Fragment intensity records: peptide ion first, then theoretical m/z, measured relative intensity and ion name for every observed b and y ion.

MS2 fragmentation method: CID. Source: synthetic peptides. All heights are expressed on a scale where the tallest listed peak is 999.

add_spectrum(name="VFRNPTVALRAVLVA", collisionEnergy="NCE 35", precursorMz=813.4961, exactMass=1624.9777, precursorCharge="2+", mz_array=[247.1441, 401.2758, 403.2452, 443.2507, 456.3055, 472.3130, 499.7927, 517.2881, 555.3557, 577.8433, 612.3771, 613.3618, 614.3409, 628.4141, 662.8961, 690.4277, 715.3886, 719.4380, 741.4981, 763.9619, 768.9723, 885.4941, 911.6036, 998.5782, 1012.6514, 1109.7041, 1154.6793, 1223.7471, 1225.7164, 1437.8689], intensity_array=[10, 20, 220, 10, 10, 30, 50, 200, 60, 310, 60, 60, 20, 60, 130, 150, 70, 460, 90, 70, 999, 80, 70, 100, 70, 599, 10, 380, 80, 20], ion=["b2", "y4", "b3", "b8^2", "y9^2", "y5", "b9^2", "b4", "y11^2", "b10^2", "y12^2", "b11^2", "b5", "y6", "b12^2", "y13^2", "b6", "b13^2", "y7", "y14^2", "b14^2", "b8", "y9", "b9", "y10", "y11", "b10", "y12", "b11", "b13"])

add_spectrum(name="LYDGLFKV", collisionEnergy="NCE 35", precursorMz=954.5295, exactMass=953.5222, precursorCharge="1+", mz_array=[277.1547, 392.1816, 393.2496, 449.2031, 506.3337, 562.2871, 563.3552, 678.3821, 709.3555, 837.4505, 841.4454], intensity_array=[20, 100, 390, 140, 40, 340, 999, 490, 789, 460, 80], ion=["b2", "b3", "y3", "b4", "y4", "b5", "y5", "y6", "b6", "b7", "y7"])

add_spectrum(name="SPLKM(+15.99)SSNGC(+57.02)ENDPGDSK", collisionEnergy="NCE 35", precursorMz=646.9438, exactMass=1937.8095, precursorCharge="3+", mz_array=[234.1448, 252.1266, 298.1761, 349.1718, 366.6616, 406.1932, 426.2711, 431.2104, 459.7211, 503.2460, 511.1982, 539.7365, 573.3065, 596.7304, 604.2578, 618.2729, 660.3385, 661.2792, 683.7624, 718.7927, 732.3159, 747.3705, 757.2801, 767.3190, 795.8298, 821.3276, 853.3433, 861.4135, 877.8696, 896.8593, 918.4349, 1021.3891, 1078.4656, 1192.4535, 1207.5082], intensity_array=[160, 10, 40, 20, 10, 30, 40, 60, 60, 999, 150, 180, 40, 120, 230, 270, 60, 130, 40, 979, 290, 60, 40, 10, 20, 110, 460, 400, 110, 10, 60, 50, 70, 10, 10], ion=["y2", "y5^2", "b3", "y3", "y7^2", "y4", "b4", "b8^2", "b9^2", "y5", "y9^2", "b10^2", "b5", "y11^2", "b11^2", "y6", "b6", "b12^2", "y13^2", "b13^2", "y7", "b7", "y14^2", "b14^2", "b15^2", "y15^2", "b16^2", "b8", "y16^2", "b17^2", "b9", "y9", "b10", "y11", "b11"])

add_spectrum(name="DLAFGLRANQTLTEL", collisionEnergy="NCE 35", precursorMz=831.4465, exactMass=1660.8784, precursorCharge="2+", mz_array=[261.1445, 300.1554, 362.1922, 447.2238, 475.2762, 504.2453, 543.7881, 576.3239, 594.3120, 608.3383, 617.3293, 650.8541, 681.8724, 701.3779, 704.3825, 717.3910, 765.8992, 773.4304, 818.4254, 844.4676, 889.4625, 958.5105, 1045.5636, 1086.5691, 1158.6477, 1187.6167, 1215.6692, 1300.7008, 1362.7375, 1401.7485, 1433.7747], intensity_array=[30, 40, 320, 30, 80, 20, 20, 210, 130, 20, 80, 320, 210, 370, 120, 90, 989, 320, 100, 190, 80, 190, 170, 599, 30, 280, 130, 999, 30, 290, 10], ion=["y2", "b3", "y3", "b4", "y4", "b5", "b10^2", "y5", "b11^2", "y11^2", "b6", "b12^2", "y12^2", "b13^2", "y6", "y13^2", "b14^2", "b7", "y7", "b8", "y8", "b9", "y9", "b10", "y10", "b11", "y11", "b12", "y12", "b13", "y13"])

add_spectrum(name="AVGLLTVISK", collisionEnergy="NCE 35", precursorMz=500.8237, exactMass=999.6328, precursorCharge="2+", mz_array=[147.1128, 171.1128, 228.1343, 234.1448, 274.1761, 330.7182, 341.2183, 347.2289, 387.2602, 415.7709, 446.2973, 454.3024, 465.3051, 547.3450, 555.3501, 654.4185, 660.4291, 767.5026, 773.5131, 830.5346, 854.5346], intensity_array=[10, 160, 100, 110, 10, 10, 210, 80, 110, 60, 80, 230, 70, 360, 50, 50, 559, 130, 110, 999, 60], ion=["y1", "b2", "b3", "y2", "y5^2", "y6^2", "b4", "y3", "y7^2", "y8^2", "y4", "b5", "y9^2", "y5", "b6", "b7", "y6", "b8", "y7", "y8", "b9"])